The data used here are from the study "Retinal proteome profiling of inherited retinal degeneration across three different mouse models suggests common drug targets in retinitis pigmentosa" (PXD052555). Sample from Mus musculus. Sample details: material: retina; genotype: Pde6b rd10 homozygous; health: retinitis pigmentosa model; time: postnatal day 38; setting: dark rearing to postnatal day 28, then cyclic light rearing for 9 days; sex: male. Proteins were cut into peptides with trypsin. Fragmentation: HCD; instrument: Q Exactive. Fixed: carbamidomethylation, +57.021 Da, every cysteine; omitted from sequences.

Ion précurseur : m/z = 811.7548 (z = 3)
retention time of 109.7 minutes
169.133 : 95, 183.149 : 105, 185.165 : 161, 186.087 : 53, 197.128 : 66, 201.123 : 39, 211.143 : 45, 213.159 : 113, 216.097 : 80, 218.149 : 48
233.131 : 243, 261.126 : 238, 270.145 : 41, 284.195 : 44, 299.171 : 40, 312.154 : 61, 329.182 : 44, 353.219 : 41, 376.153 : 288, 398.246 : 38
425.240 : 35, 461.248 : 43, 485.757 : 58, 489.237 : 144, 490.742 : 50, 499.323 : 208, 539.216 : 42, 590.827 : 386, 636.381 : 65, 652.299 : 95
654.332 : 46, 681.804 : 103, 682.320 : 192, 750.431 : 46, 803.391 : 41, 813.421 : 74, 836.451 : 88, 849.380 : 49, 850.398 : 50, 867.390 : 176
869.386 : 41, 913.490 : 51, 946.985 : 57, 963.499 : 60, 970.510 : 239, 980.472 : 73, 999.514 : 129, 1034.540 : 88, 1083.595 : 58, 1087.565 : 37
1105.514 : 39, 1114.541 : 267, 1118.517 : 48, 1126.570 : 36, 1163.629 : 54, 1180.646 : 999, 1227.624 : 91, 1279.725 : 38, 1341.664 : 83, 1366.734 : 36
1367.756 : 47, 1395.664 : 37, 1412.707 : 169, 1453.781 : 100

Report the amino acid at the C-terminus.
It is lysine (K).

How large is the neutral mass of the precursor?
In daltons, 2432.243, from (m/z − 1.00728) × 3.

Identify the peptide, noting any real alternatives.
  M[Oxidation]LDLYSQISSVPIGYNHPALAK: 99%

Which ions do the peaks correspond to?
218.15: y2, 499.32: y5, 636.38: y6, 750.43: y7, 913.49: y8, 970.51: y9, 485.76: y9²⁺, 1083.60: y10, 1180.65: y11, 590.83: y11²⁺, 1279.73: y12, 1366.73: y13, 1453.78: y14, 261.13: b2, 376.15: b3, 489.24: b4, 652.30: b5, 867.39: b7, 980.47: b8, 201.12: y2-NH3, 1163.63: y11-NH3, 197.13: b2-CH4SO, 312.15: b3-CH4SO, 425.24: b4-CH4SO, 803.39: b7-CH4SO, 849.38: b7-H2O, 233.13: a2, 183.15: internal PI-CO, 211.14: internal PI, 216.10: internal SQ, 329.18: internal SQI, 353.22: internal PALA

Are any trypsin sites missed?
It has none.

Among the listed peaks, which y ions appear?
y2, y5, y6, y7, y8, y9, y10, y11, y12, y13 and y14.

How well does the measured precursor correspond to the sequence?
That is an error of +0.7 ppm, since the calculated m/z is 811.7543.